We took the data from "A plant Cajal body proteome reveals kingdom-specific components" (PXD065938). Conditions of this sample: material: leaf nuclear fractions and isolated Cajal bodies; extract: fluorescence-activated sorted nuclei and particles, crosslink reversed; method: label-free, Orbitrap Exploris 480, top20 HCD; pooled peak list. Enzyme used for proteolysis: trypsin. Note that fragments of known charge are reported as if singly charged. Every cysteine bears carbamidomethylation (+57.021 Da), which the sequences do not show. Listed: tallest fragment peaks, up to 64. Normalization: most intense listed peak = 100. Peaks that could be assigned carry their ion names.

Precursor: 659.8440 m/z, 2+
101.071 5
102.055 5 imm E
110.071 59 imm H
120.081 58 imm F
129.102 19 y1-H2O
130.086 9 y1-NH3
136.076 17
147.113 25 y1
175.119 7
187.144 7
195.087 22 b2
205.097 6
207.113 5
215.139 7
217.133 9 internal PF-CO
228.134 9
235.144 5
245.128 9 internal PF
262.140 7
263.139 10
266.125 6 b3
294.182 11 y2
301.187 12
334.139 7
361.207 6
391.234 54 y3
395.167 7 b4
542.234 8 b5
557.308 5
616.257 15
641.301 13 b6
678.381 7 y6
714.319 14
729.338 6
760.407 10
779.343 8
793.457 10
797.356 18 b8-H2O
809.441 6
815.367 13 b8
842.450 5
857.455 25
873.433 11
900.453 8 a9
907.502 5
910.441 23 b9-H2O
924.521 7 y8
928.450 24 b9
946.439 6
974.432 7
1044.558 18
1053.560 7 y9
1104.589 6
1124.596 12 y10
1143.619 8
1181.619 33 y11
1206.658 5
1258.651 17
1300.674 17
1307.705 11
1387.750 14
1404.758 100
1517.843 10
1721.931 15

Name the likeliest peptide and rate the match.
{"HGAEFVSSLPFK": 0.99}

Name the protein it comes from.
Lysine-specific demethylase JMJ25-like (LOC104230525, A0A1U7WWH7, Nicotiana sylvestris), residues 717 to 728; number of other genes with the same peptide: 2.